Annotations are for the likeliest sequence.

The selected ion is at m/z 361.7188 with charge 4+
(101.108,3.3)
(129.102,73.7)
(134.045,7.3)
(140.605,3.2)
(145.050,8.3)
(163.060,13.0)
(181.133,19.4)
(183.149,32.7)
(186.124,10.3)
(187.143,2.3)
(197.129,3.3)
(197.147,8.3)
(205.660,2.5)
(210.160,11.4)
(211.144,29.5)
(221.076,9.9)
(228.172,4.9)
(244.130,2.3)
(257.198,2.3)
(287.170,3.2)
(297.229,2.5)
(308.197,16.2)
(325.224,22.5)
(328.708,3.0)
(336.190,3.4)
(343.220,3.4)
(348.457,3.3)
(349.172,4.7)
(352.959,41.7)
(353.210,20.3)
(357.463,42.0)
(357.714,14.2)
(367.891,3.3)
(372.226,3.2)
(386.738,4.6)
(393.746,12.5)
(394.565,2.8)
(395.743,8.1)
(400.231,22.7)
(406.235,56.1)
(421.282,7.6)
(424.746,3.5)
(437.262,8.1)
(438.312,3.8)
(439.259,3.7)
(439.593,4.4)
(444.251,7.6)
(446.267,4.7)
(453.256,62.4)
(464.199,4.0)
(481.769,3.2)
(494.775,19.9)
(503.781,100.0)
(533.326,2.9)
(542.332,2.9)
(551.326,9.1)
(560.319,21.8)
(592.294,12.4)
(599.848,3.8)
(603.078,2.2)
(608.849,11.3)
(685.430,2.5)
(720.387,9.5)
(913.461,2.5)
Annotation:
y1: 134.045
y2: 221.076
y3: 349.172
y4: 464.199
y5: 592.294
y6: 720.387
y7 2+: 424.746
y8 2+: 453.256
y9 2+: 503.781
y9 3+: 336.190
y10 2+: 560.319
y11 2+: 608.849
y11 3+: 406.235
y12 3+: 439.259
b2: 228.172
b3: 325.224
b4: 438.312
y8-H2O 2+: 444.251
y9-H2O 2+: 494.775
y11-H2O 2+: 599.848
b2-H2O: 210.160
b2-NH3: 211.144
b3-NH3: 308.197
b4-NH3: 421.282
a1: 101.108
a3: 297.229
parent-NH3 4+: 357.463
int GK: 186.124
int VP: 197.129
int KD: 244.130
int KK: 257.198
int TGK: 287.170
int KKD: 372.226
parent-NH3 4+ isotope: 357.714
y12 3+ isotope: 439.593
Top hit: KVPLTGKKKDKSD
ID confidence: secure, 99%
Modified residues: none | Calculated monoisotopic mass: 1442.8457 Da | Error: +0.3 ppm | Cleavages seen: 12 of 12 | Neutral mass: 1442.846 Da

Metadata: Derived from Homo sapiens. Conditions of this sample: material: breast milk. Spectra were acquired by HCD fragmentation.